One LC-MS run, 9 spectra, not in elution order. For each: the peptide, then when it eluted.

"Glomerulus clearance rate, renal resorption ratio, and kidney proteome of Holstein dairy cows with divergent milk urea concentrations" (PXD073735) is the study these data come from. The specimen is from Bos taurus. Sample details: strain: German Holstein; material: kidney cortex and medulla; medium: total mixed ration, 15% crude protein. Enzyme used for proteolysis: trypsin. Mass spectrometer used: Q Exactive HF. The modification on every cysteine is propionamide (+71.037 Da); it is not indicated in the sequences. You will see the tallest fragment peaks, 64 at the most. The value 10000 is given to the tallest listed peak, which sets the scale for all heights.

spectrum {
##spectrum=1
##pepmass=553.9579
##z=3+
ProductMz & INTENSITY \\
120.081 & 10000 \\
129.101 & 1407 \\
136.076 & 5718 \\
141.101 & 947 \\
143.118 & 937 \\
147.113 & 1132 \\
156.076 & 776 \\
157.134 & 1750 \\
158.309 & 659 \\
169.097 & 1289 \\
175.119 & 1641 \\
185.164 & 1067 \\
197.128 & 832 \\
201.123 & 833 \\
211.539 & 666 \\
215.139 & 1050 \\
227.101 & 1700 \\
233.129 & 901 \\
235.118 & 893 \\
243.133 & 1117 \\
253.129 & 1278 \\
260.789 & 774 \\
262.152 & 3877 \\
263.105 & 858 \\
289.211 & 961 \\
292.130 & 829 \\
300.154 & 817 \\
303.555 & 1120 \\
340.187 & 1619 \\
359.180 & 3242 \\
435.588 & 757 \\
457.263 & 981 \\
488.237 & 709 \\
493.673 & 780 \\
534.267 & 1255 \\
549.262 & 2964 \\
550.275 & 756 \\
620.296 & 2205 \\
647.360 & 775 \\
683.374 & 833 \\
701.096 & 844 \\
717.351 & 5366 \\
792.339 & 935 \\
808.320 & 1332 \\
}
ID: LTLEPEIFPAATDSR - high, 99%
Assigned peaks:
120.08 immonium F
141.10 internal PA-CO
169.10 internal PA
175.12 y1
197.13 b2-H2O
215.14 b2
227.10 internal EP
243.13 internal LE
262.15 y2
340.19 internal LEP
359.18 y7^2
457.26 b4
549.26 y5
620.30 y6
683.37 b6
717.35 y7
RT (min): 72.4

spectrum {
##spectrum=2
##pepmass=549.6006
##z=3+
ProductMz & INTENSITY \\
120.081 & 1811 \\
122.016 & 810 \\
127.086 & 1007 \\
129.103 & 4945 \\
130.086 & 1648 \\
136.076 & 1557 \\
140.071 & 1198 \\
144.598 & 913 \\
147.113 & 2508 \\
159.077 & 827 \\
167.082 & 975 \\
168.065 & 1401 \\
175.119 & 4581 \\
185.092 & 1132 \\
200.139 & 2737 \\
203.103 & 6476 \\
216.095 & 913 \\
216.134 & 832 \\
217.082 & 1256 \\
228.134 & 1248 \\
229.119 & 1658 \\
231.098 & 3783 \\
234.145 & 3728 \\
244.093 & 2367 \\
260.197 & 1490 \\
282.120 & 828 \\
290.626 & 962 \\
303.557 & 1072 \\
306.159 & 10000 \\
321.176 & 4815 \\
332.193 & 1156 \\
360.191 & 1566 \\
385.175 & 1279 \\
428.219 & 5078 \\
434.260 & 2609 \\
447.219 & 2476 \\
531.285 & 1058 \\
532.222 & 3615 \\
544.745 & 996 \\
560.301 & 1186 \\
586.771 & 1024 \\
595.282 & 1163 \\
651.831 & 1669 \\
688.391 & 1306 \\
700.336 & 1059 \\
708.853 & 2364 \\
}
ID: TENLNEEEKLN(deam)NAK - fairly high, 90%; else TENLNEEEKLNN(deam)AK - very low, 10%
Assigned peaks (best match):
129.10 y1-H2O
130.09 y1-NH3
147.11 y1
200.14 y2-H2O
203.10 a2
231.10 b2
332.19 y3
447.22 y4
560.30 y5
586.77 y10-NH3^2
595.28 y10^2
651.83 y11^2
700.34 y12-NH3^2
708.85 y12^2
RT (min): 23.9

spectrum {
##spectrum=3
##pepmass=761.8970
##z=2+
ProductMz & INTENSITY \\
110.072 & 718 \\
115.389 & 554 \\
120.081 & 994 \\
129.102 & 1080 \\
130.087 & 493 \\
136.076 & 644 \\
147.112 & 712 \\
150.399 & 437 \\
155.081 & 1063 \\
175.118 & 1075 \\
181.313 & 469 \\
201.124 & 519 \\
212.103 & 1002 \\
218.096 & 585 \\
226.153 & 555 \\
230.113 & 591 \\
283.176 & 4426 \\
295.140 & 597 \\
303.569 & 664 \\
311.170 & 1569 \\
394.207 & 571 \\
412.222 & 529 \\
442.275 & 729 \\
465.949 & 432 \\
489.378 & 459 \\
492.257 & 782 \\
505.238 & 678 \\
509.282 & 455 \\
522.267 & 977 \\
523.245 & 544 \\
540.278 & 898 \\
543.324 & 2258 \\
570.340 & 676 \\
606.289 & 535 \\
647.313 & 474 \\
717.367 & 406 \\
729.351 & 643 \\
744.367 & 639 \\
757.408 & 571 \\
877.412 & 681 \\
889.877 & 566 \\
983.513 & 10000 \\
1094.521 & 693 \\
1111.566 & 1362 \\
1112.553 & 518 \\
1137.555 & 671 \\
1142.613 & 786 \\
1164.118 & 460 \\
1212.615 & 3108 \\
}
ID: GPGVTQPEVDTPLGR - high, 99%
Assigned peaks:
155.08 b2
175.12 y1
201.12 internal VT
212.10 b3
230.11 internal TQ
283.18 a4
311.17 b4
394.21 b5-H2O
412.22 b5
442.28 y4
492.26 y9^2
522.27 b6-H2O
523.25 b6-NH3
540.28 b6
543.32 y5
757.41 y7
983.51 y9
1111.57 y10
1212.62 y11
RT (min): 46.2

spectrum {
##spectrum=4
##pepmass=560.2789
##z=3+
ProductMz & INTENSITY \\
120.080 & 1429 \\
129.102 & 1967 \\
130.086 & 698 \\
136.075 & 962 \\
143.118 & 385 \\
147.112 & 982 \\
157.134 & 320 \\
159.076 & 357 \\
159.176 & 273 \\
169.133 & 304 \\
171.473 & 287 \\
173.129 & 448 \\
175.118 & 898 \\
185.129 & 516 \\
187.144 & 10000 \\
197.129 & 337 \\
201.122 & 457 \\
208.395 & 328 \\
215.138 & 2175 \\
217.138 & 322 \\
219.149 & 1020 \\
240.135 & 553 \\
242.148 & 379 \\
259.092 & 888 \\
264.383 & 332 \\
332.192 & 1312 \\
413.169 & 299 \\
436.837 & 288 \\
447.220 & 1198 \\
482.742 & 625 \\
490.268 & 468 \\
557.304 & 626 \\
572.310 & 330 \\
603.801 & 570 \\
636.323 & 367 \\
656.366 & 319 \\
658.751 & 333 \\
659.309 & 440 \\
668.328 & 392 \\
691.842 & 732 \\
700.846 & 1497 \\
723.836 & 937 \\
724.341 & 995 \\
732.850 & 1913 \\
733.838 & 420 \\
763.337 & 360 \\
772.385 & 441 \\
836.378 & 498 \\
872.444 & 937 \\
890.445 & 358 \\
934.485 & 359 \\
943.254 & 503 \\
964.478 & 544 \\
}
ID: TIEELEKEM(ox)LN(deam)GQK - high, 99%
Assigned peaks:
129.10 y1-H2O
130.09 y1-NH3
147.11 y1
187.14 a2
197.13 b2-H2O
215.14 b2
259.09 internal EE
332.19 y3
447.22 y4
482.74 y8^2
603.80 y10^2
636.32 y11-CH4SO^2
668.33 y11^2
700.85 y12-CH4SO^2
723.84 y12-H2O^2
724.34 y12-NH3^2
732.85 y12^2
772.39 y7-CH4SO
836.38 y7
964.48 y8
RT (min): 41.4

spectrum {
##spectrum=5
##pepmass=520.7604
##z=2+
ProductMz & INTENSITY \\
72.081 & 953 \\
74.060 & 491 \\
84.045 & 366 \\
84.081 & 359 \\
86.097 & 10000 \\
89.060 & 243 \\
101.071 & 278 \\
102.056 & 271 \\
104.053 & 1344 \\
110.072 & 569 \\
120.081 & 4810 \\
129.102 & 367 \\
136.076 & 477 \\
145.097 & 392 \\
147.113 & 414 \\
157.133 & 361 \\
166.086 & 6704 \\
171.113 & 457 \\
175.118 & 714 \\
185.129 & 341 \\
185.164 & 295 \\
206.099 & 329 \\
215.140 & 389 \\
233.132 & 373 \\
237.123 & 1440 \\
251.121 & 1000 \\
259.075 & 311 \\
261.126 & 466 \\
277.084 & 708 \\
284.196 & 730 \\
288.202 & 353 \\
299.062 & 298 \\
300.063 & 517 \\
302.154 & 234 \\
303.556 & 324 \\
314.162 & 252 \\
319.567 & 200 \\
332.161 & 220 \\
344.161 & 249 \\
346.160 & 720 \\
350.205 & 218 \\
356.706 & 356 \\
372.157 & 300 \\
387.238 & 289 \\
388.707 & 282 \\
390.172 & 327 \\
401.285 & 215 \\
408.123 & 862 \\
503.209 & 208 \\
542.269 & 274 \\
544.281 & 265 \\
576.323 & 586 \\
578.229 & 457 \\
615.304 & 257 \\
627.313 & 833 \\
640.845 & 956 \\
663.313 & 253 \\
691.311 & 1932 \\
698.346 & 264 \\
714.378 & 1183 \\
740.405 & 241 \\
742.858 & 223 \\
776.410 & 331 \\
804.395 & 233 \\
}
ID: LGLMEM(ox)IAF - fairly high, 90%; else LGLM(ox)EMIAF - very low, 10%
Assigned peaks (best match):
84.05 immonium E-H2O
86.10 immonium L/I
102.06 immonium E
104.05 immonium M
120.08 immonium F
157.13 internal IA-CO
166.09 y1
171.11 b2
185.13 internal IA
233.13 internal M(ox)I-CO
237.12 y2
259.08 internal EM(ox)-H2O
261.13 internal M(ox)I
277.08 internal EM(ox)
284.20 b3
302.15 internal GLM
332.16 internal M(ox)IA
350.21 y3
408.12 internal MEM(ox)
544.28 b5
627.31 b6-CH4SO
691.31 b6
804.40 b7
RT (min): 81.9

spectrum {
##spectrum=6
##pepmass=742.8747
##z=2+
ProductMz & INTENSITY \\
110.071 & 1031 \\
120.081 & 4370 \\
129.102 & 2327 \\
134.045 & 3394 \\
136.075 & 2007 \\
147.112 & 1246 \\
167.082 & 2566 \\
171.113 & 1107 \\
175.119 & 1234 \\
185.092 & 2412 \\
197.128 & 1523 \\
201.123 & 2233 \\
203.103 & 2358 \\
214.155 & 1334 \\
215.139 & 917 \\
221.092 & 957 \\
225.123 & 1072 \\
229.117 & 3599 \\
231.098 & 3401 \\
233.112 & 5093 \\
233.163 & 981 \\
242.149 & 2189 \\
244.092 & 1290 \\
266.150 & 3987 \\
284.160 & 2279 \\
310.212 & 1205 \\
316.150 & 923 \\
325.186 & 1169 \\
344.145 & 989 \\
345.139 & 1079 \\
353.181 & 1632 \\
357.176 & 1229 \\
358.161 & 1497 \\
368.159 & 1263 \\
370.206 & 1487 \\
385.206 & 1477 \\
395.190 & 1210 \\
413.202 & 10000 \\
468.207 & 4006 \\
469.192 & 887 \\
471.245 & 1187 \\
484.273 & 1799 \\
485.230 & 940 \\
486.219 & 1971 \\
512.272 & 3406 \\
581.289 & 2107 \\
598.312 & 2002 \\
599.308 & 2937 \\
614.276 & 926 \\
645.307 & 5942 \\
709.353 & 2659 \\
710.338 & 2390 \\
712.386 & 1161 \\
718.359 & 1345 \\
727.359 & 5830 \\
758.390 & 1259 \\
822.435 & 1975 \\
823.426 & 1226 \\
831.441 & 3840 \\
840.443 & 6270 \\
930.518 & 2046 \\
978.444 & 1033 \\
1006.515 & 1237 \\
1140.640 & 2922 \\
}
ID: QIQDLEIPSVEVD - high, 99%
Assigned peaks:
134.05 y1
214.16 a2
225.12 b2-NH3
233.11 y2
242.15 b2
266.15 internal PSV-H2O
284.16 internal PSV
316.15 internal SVE
344.15 y3-H2O
353.18 b3-NH3
357.18 internal IQD
358.16 internal DLE
370.21 b3
413.20 internal PSVE
468.21 b4-NH3
471.25 internal DLEI
485.23 b4
486.22 internal QDLE
512.27 internal PSVEV
581.29 b5-NH3
598.31 b5
645.31 y6
709.35 b6-H2O
710.34 b6-NH3
727.36 b6
758.39 y7
822.44 b7-H2O
840.44 b7
1006.52 b9-H2O
RT (min): 76.2

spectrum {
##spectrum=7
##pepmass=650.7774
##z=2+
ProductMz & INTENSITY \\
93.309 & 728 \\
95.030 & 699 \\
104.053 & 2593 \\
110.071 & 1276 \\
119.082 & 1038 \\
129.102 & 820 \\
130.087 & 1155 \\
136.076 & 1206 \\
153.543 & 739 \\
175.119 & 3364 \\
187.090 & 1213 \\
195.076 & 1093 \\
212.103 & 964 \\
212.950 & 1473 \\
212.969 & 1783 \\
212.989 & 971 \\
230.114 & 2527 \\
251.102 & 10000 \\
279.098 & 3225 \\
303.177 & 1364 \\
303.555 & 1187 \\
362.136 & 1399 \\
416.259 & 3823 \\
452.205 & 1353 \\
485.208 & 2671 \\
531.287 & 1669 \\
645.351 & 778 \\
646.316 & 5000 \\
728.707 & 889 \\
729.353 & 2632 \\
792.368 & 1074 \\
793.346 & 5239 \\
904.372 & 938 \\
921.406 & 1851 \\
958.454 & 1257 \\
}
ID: DYTQM(ox)N(deam)DLQR - high, 99%
Assigned peaks:
104.05 immonium M
136.08 immonium Y
175.12 y1
212.10 internal TQ-H2O
230.11 internal TQ
251.10 a2
279.10 b2
303.18 y2
362.14 b3-H2O
416.26 y3
452.21 y7-H2O^2
531.29 y4
646.32 y5
729.35 y6-CH4SO
793.35 y6
904.37 y7-NH3
921.41 y7
958.45 y8-CH4SO
RT (min): 26.7

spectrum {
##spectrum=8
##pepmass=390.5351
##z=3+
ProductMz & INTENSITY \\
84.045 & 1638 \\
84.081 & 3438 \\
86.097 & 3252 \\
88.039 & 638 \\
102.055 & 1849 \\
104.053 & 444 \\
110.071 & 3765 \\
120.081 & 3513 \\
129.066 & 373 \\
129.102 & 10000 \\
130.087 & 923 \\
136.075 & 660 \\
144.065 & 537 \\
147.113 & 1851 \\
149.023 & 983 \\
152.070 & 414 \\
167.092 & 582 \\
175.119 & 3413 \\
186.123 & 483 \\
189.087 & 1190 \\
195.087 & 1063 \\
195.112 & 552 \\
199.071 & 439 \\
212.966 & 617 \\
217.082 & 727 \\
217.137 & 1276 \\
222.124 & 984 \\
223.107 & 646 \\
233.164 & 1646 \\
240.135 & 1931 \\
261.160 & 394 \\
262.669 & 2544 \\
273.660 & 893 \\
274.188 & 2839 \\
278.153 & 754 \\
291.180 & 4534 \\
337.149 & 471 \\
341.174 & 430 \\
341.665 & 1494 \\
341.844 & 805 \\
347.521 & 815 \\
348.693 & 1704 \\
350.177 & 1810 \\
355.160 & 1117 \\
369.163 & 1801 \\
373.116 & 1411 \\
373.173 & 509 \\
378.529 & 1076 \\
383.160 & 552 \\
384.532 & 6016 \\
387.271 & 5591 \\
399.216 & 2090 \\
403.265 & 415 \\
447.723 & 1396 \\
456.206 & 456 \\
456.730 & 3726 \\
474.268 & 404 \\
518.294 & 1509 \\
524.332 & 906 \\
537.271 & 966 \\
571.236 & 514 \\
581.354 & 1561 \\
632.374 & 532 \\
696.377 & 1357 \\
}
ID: EKDTDGHLVR - high, 99%
Assigned peaks:
84.05 immonium E-H2O
84.08 immonium K-NH3
86.10 immonium L/I
88.04 immonium D
102.06 a1
110.07 immonium H
167.09 internal GH-CO
175.12 y1
189.09 internal DT-CO
195.09 internal GH
199.07 internal DT-H2O
217.08 internal DT
240.14 b2-H2O
262.67 y4^2
274.19 y2
291.18 y5^2
347.52 y9^3
348.69 y6^2
355.16 b3-H2O
373.17 b3
383.16 b7-H2O^2
384.53 prec-H2O^3
387.27 y3
399.22 y7^2
447.72 y8-H2O^2
456.21 b4-H2O
456.73 y8^2
524.33 y4
571.24 b5-H2O
581.35 y5
696.38 y6
RT (min): 16.1

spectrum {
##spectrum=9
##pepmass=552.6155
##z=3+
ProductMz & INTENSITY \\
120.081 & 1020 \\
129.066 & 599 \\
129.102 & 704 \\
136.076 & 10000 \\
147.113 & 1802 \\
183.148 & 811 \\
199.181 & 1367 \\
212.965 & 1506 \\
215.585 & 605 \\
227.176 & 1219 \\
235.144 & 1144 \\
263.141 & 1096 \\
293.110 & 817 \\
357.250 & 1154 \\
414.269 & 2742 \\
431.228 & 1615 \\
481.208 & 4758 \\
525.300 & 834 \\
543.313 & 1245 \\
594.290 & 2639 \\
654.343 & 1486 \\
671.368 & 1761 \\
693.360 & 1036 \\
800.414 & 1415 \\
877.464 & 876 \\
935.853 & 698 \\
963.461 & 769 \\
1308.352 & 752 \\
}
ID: YVW(diox)LVYEQEGPLK - fairly high, 90%
Assigned peaks:
129.10 y1-H2O
136.08 immonium Y
147.11 y1
235.14 a2
263.14 b2
293.11 internal YE
357.25 y3
414.27 y4
431.23 internal VW(diox)L
481.21 b3
525.30 y5-H2O
543.31 y5
594.29 b4
654.34 y6-NH3
671.37 y6
693.36 b5
800.41 y7
RT (min): 66.4